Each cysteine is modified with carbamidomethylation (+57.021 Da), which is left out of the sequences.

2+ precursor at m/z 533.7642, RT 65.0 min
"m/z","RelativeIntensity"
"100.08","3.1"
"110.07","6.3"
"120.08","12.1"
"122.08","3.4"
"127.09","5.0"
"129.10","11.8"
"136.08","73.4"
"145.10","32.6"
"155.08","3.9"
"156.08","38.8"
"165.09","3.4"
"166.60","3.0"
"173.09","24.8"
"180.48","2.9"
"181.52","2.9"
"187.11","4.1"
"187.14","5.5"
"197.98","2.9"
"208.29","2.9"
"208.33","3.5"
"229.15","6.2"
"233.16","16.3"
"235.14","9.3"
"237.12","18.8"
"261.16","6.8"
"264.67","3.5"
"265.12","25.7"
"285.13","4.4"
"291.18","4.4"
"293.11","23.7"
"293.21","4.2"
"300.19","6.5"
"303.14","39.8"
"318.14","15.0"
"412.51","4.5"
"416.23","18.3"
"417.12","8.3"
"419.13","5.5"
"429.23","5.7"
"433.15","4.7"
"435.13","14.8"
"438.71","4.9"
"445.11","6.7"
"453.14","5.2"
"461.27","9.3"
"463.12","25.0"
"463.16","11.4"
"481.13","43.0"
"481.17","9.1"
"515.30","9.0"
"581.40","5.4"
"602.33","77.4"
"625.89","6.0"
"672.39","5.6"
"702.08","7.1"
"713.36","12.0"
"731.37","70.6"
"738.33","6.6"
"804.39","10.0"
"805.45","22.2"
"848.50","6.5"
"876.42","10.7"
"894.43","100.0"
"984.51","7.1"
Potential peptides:
* ATYESVLFH [0.99]
Mass error: +0.7 ppm
Explained intensity: 69%
Organism: Homo sapiens
Measured neutral mass: 1065.514 Da
Residues the ladder does not order: A1-T2
Fragment ions:
894.43 → y7
602.33 → y5
136.08 → immonium Y
731.37 → y6
303.14 → y2
156.08 → y1
145.10 → a2
265.12 → int. TY
173.09 → b2
293.11 → int. YE
237.12 → int. TY-CO
416.23 → y3
233.16 → int. LF-CO
318.14 → b3-H2O
120.08 → immonium F
713.36 → y6-H2O
876.42 → y7-H2O
515.30 → y4
261.16 → int. LF
300.19 → int. SVL
110.07 → immonium H
429.23 → int. ESVL
438.71 → y7-H2O(2+)
285.13 → y2-H2O
187.11 → int. SV
155.08 → b2-H2O

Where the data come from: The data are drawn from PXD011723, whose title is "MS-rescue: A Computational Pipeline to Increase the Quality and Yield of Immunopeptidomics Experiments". Sample: Homo sapiens. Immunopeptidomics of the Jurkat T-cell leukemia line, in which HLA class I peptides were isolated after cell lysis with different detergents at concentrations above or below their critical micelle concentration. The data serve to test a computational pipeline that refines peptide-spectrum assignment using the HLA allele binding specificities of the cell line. Recorded for this sample: strain: Jurkat; material: cells; health: T-cell acute lymphoblastic leukemia; treatment: lysis with Triton X-100; dose: 0.113% (w/v); detergent concentration: high relative to critical micelle concentration; extract: HLA class I immunoprecipitation (W6/32); fraction: pooled odd fractions. Note that the peptides were measured with no protease digestion. Data were collected on Orbitrap Fusion Lumos.